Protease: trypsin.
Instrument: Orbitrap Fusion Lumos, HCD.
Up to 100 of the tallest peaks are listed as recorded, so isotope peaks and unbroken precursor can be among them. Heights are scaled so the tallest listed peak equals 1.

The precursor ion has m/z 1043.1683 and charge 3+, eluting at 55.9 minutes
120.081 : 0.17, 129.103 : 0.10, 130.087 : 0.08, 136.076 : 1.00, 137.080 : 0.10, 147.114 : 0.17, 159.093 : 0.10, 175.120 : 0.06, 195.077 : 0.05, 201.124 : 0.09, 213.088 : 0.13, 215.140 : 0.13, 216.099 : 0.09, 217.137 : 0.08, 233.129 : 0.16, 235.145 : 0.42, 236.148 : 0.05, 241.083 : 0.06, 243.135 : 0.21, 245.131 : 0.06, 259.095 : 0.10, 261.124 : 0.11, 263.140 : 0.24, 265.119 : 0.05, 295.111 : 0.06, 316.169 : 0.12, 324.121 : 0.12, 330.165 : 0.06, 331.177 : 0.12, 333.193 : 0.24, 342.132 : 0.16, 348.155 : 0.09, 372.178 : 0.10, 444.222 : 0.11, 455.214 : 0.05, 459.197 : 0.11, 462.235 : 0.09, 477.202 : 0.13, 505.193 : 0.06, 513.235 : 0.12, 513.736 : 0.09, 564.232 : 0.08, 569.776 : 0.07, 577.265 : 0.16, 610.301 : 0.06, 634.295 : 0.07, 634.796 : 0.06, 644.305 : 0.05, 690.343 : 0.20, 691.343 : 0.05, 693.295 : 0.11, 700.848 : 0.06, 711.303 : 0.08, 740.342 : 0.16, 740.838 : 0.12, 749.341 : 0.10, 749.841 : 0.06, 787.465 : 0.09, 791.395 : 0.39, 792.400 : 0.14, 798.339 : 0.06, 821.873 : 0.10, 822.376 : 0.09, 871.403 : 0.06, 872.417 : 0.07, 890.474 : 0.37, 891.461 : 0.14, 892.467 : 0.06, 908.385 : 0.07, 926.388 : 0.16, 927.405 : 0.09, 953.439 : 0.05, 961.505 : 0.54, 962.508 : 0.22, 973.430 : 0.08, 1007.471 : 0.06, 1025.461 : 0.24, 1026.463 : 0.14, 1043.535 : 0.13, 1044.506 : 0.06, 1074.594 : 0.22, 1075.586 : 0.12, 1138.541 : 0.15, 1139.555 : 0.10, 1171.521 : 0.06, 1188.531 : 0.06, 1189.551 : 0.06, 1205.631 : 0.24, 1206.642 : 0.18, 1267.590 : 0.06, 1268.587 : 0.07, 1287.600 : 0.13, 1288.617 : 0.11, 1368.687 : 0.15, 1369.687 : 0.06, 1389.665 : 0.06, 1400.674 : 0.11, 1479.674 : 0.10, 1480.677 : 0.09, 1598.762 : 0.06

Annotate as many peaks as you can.
mz,ion
136.076,imm Y
961.505,y8
235.145,a2
791.395,y6
890.474,y7
263.140,b2
1205.631,y10
333.193,y2
962.508,y8 isotope
1074.594,y9
243.135,internal LE
690.343,y5
1206.642,y10 isotope
147.114,y1
120.081,imm F
233.129,internal PY-CO
577.265,y4
1368.687,y11
792.400,y6 isotope
477.202,internal PYSE
1287.600,b11
215.140,internal TL
316.169,y2-NH3
444.222,y3-H2O
1400.674,b12
261.124,internal PY
159.093,imm W
129.103,y1-H2O
137.080,imm Y isotope
259.095,internal EE
372.178,internal LEE
216.099,internal SQ
348.155,internal PYS
201.124,internal VT
462.235,y3
973.430,b8
130.087,y1-NH3
711.303,internal PYSESF
564.232,internal PYSES
1369.687,y11 isotope
1598.762,y13
245.131,b2-H2O
330.165,internal TLD
1188.531,b10
241.083,internal EE-H2O
295.111,internal YM
610.301,b5
1171.521,b10-NH3
691.343,y5 isotope
265.119,internal TY
236.148,a2 isotope

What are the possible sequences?
YVPYSESFSQVLEETYMLAVTLDEWK 99%

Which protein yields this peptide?
Triacylglycerol hydrolase DDHD2 (DDHD2, O94830), residues 125 to 150.